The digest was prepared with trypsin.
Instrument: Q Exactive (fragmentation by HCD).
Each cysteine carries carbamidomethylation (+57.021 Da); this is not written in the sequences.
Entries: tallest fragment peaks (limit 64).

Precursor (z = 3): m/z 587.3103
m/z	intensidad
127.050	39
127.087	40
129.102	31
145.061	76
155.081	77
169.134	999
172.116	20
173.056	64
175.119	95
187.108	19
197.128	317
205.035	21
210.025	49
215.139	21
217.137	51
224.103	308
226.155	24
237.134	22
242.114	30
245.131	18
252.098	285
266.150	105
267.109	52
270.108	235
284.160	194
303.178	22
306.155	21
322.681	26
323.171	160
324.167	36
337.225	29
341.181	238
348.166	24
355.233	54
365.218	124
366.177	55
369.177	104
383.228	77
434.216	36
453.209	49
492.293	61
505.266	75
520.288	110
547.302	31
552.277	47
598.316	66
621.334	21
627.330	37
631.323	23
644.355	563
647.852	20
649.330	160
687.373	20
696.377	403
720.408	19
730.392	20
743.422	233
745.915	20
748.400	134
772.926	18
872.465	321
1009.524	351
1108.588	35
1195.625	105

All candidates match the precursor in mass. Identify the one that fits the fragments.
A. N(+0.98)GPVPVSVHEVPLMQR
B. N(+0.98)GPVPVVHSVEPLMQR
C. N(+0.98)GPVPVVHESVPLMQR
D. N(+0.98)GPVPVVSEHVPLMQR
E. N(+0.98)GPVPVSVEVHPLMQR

The answer is A, N(+0.98)GPVPVSVHEVPLMQR.

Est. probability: 0.98
Peak annotations: 127.087 -> int. GP-CO, 145.061 -> a2, 155.081 -> int. GP, 169.134 -> int. PV-CO, 173.056 -> b2, 175.119 -> y1, 187.108 -> int. VS, 197.128 -> int. PV, 217.137 -> int. LM-CO, 237.134 -> int. VH, 242.114 -> a3, 245.131 -> int. LM, 252.098 -> b3-H2O, 266.150 -> int. PVS-H2O, 267.109 -> int. HE, 270.108 -> b3, 284.160 -> int. PVS, 303.178 -> y2, 306.155 -> int. SVH-H2O, 322.681 -> y5++, 324.167 -> int. SVH, 341.181 -> a4, 348.166 -> int. VHE-H2O, 366.177 -> int. VHE, 369.177 -> b4, 383.228 -> int. VPVS, 434.216 -> y3, 453.209 -> int. SVHE, 505.266 -> y8++, 520.288 -> int. PVSVH, 547.302 -> y4, 598.316 -> y10++, 627.330 -> y5-NH3, 644.355 -> y5, 647.852 -> y11++, 649.330 -> int. PVSVHE, 687.373 -> y12-H2O++, 696.377 -> y12++, 743.422 -> y6, 745.915 -> y13++, 872.465 -> y7, 1009.524 -> y8, 1108.588 -> y9, 1195.625 -> y10